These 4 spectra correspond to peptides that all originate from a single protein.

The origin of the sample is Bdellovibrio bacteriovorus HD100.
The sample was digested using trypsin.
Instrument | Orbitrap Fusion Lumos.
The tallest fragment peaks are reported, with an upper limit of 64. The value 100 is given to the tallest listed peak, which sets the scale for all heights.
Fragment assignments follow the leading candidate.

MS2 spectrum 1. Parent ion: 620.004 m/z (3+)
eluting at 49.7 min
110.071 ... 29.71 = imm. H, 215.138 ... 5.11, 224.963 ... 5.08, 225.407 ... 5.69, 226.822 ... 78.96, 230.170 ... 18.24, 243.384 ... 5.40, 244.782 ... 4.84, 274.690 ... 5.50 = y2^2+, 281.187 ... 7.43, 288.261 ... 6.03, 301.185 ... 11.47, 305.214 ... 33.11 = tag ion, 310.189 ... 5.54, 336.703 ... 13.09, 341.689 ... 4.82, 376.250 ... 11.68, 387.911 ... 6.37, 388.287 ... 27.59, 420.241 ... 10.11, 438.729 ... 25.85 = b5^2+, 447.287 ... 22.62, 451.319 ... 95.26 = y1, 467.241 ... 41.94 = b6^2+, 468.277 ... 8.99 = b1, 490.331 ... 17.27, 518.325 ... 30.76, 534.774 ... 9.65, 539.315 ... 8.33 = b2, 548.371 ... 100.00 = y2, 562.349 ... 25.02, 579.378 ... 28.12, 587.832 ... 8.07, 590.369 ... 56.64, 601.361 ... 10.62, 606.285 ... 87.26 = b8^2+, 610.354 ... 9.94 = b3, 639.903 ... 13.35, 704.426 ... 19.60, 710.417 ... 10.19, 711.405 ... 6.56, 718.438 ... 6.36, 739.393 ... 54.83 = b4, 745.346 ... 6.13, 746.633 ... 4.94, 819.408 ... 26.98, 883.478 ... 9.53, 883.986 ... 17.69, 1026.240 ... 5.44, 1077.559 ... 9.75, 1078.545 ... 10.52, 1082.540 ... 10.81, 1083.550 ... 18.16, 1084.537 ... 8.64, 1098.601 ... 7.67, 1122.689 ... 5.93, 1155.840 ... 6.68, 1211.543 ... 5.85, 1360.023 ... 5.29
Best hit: [+304.2071]-YAAEHGYDVPK[+304.2071] (0.99)

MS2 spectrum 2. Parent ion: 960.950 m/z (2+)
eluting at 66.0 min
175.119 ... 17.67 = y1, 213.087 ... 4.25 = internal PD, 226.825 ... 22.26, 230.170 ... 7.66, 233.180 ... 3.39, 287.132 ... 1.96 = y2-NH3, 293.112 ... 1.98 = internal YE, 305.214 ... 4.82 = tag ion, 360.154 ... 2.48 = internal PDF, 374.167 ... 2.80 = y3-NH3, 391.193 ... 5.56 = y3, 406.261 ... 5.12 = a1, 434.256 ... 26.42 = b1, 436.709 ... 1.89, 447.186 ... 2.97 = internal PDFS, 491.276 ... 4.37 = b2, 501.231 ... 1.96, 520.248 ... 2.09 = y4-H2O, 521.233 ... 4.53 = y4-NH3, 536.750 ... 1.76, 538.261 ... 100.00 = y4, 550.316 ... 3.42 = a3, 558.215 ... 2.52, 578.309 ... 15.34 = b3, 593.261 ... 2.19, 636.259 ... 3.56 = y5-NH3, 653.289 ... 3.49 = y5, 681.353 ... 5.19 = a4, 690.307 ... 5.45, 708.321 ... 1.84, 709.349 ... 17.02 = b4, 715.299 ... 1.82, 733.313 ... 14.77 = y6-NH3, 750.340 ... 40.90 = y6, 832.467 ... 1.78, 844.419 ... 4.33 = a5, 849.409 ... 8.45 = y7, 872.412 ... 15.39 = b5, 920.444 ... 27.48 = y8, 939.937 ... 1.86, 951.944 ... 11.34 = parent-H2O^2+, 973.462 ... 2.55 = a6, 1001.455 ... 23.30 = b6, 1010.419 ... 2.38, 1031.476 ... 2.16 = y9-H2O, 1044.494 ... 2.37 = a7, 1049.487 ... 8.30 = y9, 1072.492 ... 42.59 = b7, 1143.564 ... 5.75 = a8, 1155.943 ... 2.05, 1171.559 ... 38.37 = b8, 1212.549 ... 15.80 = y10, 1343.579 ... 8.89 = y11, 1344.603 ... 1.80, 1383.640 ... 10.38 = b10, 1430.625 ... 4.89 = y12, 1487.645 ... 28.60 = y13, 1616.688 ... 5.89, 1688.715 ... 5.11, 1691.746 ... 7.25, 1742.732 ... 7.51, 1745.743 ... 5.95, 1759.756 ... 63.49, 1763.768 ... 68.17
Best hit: [+304.2071]-EGSMYEAVPDFSER (0.99)

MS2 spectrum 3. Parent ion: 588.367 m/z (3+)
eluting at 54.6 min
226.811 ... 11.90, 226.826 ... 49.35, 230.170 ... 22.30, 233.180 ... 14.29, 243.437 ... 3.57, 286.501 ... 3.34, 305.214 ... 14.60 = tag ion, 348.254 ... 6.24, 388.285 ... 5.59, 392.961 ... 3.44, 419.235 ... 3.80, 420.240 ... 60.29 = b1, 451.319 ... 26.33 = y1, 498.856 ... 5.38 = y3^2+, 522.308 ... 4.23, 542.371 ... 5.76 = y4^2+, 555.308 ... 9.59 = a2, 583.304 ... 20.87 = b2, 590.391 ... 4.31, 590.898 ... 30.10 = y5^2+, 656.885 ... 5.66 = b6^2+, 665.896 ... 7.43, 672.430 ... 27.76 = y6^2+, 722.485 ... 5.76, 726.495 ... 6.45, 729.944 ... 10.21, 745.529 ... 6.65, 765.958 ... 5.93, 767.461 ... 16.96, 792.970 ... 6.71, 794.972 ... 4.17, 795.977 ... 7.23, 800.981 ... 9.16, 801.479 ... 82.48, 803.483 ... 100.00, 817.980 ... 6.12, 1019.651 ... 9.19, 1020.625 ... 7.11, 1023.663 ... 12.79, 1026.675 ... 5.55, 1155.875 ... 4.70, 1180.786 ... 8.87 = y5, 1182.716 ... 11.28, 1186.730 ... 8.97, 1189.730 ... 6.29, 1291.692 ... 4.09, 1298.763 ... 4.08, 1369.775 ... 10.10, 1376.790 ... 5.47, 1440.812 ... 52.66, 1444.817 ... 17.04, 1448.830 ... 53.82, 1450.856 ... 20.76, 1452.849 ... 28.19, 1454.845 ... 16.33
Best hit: [+304.2071]-DYPSLK[+304.2071]K[+304.2071] (0.99)

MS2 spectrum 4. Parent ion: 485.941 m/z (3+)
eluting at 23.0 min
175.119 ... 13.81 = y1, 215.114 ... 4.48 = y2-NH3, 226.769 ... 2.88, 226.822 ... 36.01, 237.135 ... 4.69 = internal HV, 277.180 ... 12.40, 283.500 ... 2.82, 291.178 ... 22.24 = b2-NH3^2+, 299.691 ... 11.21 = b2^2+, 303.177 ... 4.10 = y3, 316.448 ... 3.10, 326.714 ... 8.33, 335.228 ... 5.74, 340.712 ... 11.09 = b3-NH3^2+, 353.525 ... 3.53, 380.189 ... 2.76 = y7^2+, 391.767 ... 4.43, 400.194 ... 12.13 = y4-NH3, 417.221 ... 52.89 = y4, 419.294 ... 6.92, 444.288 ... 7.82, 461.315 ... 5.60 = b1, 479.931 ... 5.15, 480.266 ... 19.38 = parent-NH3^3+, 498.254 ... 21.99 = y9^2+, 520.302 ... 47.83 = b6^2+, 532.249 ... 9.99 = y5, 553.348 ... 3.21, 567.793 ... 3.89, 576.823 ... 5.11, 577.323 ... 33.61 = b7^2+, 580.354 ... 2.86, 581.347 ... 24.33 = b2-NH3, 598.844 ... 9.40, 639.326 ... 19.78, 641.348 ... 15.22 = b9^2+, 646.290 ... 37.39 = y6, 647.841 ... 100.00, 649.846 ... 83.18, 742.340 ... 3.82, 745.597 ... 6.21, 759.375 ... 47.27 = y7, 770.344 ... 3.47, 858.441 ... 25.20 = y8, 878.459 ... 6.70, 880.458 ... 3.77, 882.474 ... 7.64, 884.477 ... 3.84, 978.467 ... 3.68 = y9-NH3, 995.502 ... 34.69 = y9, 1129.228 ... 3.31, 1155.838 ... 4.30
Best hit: [+304.2071]-RHVLNDNAGR (0.99)

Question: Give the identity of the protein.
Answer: Pyruvate dehydrogenase E1 component (ace, Q6MQR6).

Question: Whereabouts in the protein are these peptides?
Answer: YAAEHGYDVPK (160-170), EGSMYEAVPDFSER (185-198), DYPSLKK (297-303), RHVLNDNAGR (657-666).

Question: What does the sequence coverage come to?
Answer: 4% of the sequence (42 out of 938 residues).